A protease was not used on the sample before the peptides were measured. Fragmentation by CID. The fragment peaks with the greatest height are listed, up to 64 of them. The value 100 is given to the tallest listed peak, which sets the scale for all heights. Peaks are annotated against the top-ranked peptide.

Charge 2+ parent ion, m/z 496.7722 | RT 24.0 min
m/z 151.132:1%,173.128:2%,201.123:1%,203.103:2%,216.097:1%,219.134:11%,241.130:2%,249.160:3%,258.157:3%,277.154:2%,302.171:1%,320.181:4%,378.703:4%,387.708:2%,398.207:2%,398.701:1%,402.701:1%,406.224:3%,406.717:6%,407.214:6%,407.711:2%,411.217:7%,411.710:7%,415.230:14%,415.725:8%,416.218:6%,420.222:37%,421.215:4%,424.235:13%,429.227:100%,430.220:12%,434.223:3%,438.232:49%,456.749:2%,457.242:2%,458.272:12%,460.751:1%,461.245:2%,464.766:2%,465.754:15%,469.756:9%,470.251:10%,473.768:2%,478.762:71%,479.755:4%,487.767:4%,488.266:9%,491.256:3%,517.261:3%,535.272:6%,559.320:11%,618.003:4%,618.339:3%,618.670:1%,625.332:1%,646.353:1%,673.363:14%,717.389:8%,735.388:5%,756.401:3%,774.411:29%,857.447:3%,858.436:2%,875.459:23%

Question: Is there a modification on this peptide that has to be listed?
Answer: No modification to report.

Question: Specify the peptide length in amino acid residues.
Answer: The peptide has 9 residues.

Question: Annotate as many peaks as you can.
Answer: {"219.134": "y2", "320.181": "y3", "434.223": "y4", "535.272": "y5", "735.388": "y7", "258.157": "b2", "458.272": "b4", "559.320": "b5", "673.363": "b6", "774.411": "b7", "387.708": "b7++", "875.459": "b8", "438.232": "b8++", "201.123": "y2-H2O", "302.171": "y3-H2O", "416.218": "y4-H2O", "517.261": "y5-H2O", "241.130": "b2-NH3", "756.401": "b7-H2O", "378.703": "b7-H2O++", "857.447": "b8-H2O", "858.436": "b8-NH3", "429.227": "b8-H2O++", "487.767": "precursor-H2O++", "203.103": "internal TT", "216.097": "internal TN"}

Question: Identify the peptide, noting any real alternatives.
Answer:
* TRSITNTTV (prob. 0.99)

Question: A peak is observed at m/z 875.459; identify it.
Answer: m/z: 875.459 | Ion: b8 | Description: the first 8 residues (TRSITNTT), charge 1+

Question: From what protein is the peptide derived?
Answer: Splicing factor 1 (SF1, Q15637), residues 270 to 278.